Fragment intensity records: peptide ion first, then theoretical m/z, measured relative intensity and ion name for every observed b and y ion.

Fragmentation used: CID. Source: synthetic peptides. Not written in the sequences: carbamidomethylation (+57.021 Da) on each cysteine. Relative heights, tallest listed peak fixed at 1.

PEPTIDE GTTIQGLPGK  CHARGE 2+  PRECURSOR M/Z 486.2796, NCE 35
mz: 147.1128 | height: 0.010 | ion: y1
mz: 204.1343 | height: 0.040 | ion: y2
mz: 260.1241 | height: 0.020 | ion: b3
mz: 300.1792 | height: 0.010 | ion: y6 2+
mz: 301.1870 | height: 1.000 | ion: y3
mz: 373.2082 | height: 0.100 | ion: b4
mz: 407.2451 | height: 0.190 | ion: y8 2+
mz: 414.2711 | height: 0.080 | ion: y4
mz: 457.7689 | height: 0.030 | ion: y9 2+
mz: 471.2926 | height: 0.330 | ion: y5
mz: 501.2667 | height: 0.070 | ion: b5
mz: 558.2882 | height: 0.040 | ion: b6
mz: 599.3511 | height: 0.350 | ion: y6
mz: 671.3723 | height: 0.630 | ion: b7
mz: 712.4352 | height: 0.080 | ion: y7
mz: 768.4250 | height: 0.030 | ion: b8
mz: 813.4828 | height: 0.080 | ion: y8
mz: 825.4465 | height: 0.020 | ion: b9

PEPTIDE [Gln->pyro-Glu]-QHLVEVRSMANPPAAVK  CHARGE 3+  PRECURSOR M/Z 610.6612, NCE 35
mz: 246.1812 | height: 0.010 | ion: y2
mz: 249.0982 | height: 0.320 | ion: b2
mz: 291.6841 | height: 0.030 | ion: y6 2+
mz: 317.2183 | height: 0.010 | ion: y3
mz: 345.1845 | height: 0.010 | ion: b6 2+
mz: 348.7056 | height: 0.020 | ion: y7 2+
mz: 362.1823 | height: 0.320 | ion: b3
mz: 423.2350 | height: 0.040 | ion: b7 2+
mz: 449.7444 | height: 0.020 | ion: y9 2+
mz: 461.2507 | height: 0.190 | ion: b4
mz: 466.7511 | height: 0.080 | ion: b8 2+
mz: 485.3082 | height: 0.040 | ion: y5
mz: 493.2604 | height: 0.020 | ion: y10 2+
mz: 532.2713 | height: 0.080 | ion: b9 2+
mz: 567.7899 | height: 0.200 | ion: b10 2+
mz: 571.3110 | height: 0.190 | ion: y11 2+
mz: 582.3610 | height: 0.260 | ion: y6
mz: 590.2933 | height: 0.190 | ion: b5
mz: 620.8452 | height: 0.370 | ion: y12 2+
mz: 624.8113 | height: 0.160 | ion: b11 2+
mz: 673.3377 | height: 0.030 | ion: b12 2+
mz: 685.3665 | height: 1.000 | ion: y13 2+
mz: 689.3617 | height: 0.050 | ion: b6
mz: 696.4039 | height: 0.110 | ion: y7
mz: 721.8641 | height: 0.010 | ion: b13 2+
mz: 734.9007 | height: 0.820 | ion: y14 2+
mz: 757.3826 | height: 0.040 | ion: b14 2+
mz: 767.4410 | height: 0.110 | ion: y8
mz: 791.4427 | height: 0.590 | ion: y15 2+
mz: 792.9012 | height: 0.230 | ion: b15 2+
mz: 842.4354 | height: 0.020 | ion: b16 2+
mz: 845.4628 | height: 0.010 | ion: b7
mz: 898.4815 | height: 0.010 | ion: y9
mz: 932.4948 | height: 0.010 | ion: b8
mz: 985.5135 | height: 0.020 | ion: y10
mz: 1063.5353 | height: 0.020 | ion: b9
mz: 1134.5724 | height: 0.020 | ion: b10
mz: 1248.6154 | height: 0.030 | ion: b11

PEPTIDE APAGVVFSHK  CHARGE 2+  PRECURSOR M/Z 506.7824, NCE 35
mz: 169.0972 | height: 0.060 | ion: b2
mz: 240.1343 | height: 0.050 | ion: b3
mz: 284.1717 | height: 0.030 | ion: y2
mz: 297.1557 | height: 0.060 | ion: b4
mz: 358.7081 | height: 0.020 | ion: y6 2+
mz: 371.2037 | height: 0.060 | ion: y3
mz: 387.2189 | height: 0.030 | ion: y7 2+
mz: 396.2242 | height: 0.180 | ion: b5
mz: 422.7374 | height: 0.130 | ion: y8 2+
mz: 433.7296 | height: 0.040 | ion: b9 2+
mz: 471.2638 | height: 1.000 | ion: y9 2+
mz: 495.2926 | height: 0.150 | ion: b6
mz: 518.2722 | height: 0.130 | ion: y4
mz: 617.3406 | height: 0.390 | ion: y5
mz: 642.3610 | height: 0.050 | ion: b7
mz: 716.4090 | height: 0.080 | ion: y6
mz: 729.3930 | height: 0.020 | ion: b8
mz: 773.4304 | height: 0.260 | ion: y7
mz: 844.4676 | height: 0.330 | ion: y8
mz: 866.4519 | height: 0.090 | ion: b9
mz: 941.5203 | height: 0.010 | ion: y9